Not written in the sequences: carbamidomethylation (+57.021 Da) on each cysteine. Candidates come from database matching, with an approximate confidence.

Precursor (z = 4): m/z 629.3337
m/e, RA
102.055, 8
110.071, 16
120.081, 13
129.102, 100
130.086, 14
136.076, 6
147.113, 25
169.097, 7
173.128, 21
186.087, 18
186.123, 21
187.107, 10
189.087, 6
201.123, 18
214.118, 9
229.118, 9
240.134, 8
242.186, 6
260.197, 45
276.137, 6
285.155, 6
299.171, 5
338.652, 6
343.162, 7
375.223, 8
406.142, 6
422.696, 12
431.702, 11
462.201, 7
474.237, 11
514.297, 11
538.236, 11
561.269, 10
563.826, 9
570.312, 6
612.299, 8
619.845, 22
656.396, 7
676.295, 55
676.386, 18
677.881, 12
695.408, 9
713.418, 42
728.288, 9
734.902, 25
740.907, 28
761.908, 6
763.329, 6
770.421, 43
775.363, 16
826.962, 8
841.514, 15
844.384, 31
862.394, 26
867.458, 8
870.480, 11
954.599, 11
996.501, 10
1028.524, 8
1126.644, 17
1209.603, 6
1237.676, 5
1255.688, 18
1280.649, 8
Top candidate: M[+15.9949]KGEVDVSLANVEGDLKGPALDIK, probability 0.99
Elemental formula: C108H184N28O38S
Monoisotopic mass: 2513.3047 Da
Explained intensity: 78%
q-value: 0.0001
Species: Homo sapiens
Order not fixed by the main ion series: M1-K2, G3-E4, G14-D15, P19-L21
Annotated peaks:
102.055  imm(E)
129.102  y1-H2O+
130.086  y1-NH3+
147.113  y1+
169.097  int PA
173.128  int SL-CO
186.087  int AN
186.123  int KG
187.107  int VS
201.123  int SL
214.118  int NV
229.118  int EV
242.186  y2-H2O+
260.197  y2+
276.137  b2+
285.155  int ANV
299.171  int LAN
338.652  b6++
343.162  int NVE
375.223  y3+
422.696  b8-H2O++
431.702  b8++
462.201  b4+
561.269  b5+
563.826  y11++
612.299  b6-CH4SO+
656.396  y6+
676.295  b6+
677.881  y13++
695.408  y7-H2O+
713.418  y7+
734.902  y14++
761.908  y15-NH3++
770.421  y15++
775.363  b7+
826.962  y16++
841.514  y8+
844.384  b8-H2O+
862.394  b8+
870.480  y17++
954.599  y9+
1126.644  y11+
1237.676  y12-H2O+
1255.688  y12+

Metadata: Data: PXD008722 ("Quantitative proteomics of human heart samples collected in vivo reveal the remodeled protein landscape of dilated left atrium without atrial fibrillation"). The sample derives from Homo sapiens. Conditions of this sample: material: right atrium biopsy; clinical group: mitral valve regurgitation; fraction: 10. Digestion enzyme: trypsin. Measured on Q Exactive (HCD).